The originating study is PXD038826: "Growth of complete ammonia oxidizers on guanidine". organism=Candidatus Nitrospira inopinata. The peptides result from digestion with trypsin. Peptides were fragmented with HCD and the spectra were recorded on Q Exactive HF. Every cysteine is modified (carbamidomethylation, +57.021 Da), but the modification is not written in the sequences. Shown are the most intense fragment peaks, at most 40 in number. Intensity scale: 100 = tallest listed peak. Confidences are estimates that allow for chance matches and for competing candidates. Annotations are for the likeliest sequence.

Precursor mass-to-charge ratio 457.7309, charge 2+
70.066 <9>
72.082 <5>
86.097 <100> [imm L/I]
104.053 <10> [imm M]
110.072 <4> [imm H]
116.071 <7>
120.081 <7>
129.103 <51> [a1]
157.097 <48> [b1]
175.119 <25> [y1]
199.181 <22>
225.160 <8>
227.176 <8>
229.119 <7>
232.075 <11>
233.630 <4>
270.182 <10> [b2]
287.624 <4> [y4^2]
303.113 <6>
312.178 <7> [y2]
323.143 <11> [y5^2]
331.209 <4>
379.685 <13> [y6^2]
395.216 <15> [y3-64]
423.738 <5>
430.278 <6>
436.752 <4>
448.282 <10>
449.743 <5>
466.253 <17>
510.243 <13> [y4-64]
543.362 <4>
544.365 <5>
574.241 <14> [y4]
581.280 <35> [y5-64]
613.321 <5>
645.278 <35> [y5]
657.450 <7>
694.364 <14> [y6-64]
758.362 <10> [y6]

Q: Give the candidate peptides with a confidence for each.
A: (+43.01)-LLADM(+15.99)HR
Probability: 90%
Other possibilities: none

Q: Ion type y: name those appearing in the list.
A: y1, y2, y4, y5 and y6.

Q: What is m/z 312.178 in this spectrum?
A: Assignment for m/z 312.178: y2, i.e. the last 2 residues (HR), charge 1+.